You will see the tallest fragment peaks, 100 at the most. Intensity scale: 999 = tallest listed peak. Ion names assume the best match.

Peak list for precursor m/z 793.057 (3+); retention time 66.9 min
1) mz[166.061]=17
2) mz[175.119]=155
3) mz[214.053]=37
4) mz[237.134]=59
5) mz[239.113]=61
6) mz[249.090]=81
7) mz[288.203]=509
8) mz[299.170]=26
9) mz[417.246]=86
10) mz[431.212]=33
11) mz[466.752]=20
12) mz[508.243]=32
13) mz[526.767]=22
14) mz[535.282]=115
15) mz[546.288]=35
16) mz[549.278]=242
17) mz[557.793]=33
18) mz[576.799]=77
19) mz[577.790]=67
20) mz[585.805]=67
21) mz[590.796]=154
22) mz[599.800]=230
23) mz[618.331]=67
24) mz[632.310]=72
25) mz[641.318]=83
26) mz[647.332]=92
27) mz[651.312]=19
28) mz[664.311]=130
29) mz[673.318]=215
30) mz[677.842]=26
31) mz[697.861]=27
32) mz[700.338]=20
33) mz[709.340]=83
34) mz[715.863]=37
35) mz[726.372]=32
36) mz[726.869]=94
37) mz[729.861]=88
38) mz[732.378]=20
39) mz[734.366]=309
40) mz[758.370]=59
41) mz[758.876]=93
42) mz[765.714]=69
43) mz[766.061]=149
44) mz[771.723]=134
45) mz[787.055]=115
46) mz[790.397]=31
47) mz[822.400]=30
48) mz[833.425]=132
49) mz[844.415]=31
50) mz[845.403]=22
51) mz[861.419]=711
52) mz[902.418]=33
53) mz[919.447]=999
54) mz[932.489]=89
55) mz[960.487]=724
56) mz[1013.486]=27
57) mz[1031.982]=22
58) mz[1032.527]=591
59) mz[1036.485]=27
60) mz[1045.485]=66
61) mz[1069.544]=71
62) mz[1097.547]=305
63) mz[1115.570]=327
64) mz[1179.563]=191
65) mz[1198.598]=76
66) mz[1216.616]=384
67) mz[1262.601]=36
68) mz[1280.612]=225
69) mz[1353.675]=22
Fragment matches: 175.119 (y1 +R); 288.203 (y2 +I); 417.246 (y3 +E); 546.288 (y4 +E); 647.332 (y5 +T); 734.366 (y6 +S); 919.447 (y8 +GQ); 1032.527 (y9 +L); 1179.563 (y10 +M[+15.9949]); 1280.612 (y11 +T); 709.340 (y12(2+) +H); 758.876 (y13(2+) +V); 299.170 (b3 +LGQ); 618.331 (b5 +YR); 732.378 (b6 +N); 861.419 (b7 +E); 431.212 (b7(2+)); 960.487 (b8 +V); 1097.547 (b9 +H); 549.278 (b9(2+)); 1198.598 (b10 +T); 599.800 (b10(2+)); 673.318 (b11(2+) +M[+15.9949]); 729.861 (b12(2+) +L); 758.370 (b13(2+) +G); 822.400 (b14(2+) +Q); 1045.485 (b18(2+)); 844.415 (y7-18); 845.403 (y7-17); 902.418 (y8-17); 1115.570 (y10-64); 1216.616 (y11-64); 1262.601 (y11-18); 1353.675 (y12-64); 700.338 (y12-18(2+)); 726.869 (y13-64(2+)); 590.796 (b10-18(2+)); 664.311 (b11-18(2+)); 1036.485 (b18-18(2+)); 833.425 (a7); 932.489 (a8); 1069.544 (a9); 771.723 (prec-64(3+)); 787.055 (prec-18(3+)); 237.134 (internal-VH); 239.113 (internal-HT); 249.090 (internal-TM[+15.9949])
Possible peptides: {"LGQYRNEVHTM[+15.9949]LGQSTEEIR": "confident"}
Calculated mass: 2376.1492 Da | Matched intensity: 88% | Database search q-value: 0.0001 | Measured neutral mass: 2376.149 Da

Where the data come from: For digestion, trypsin was used. Data acquired on Q Exactive Plus.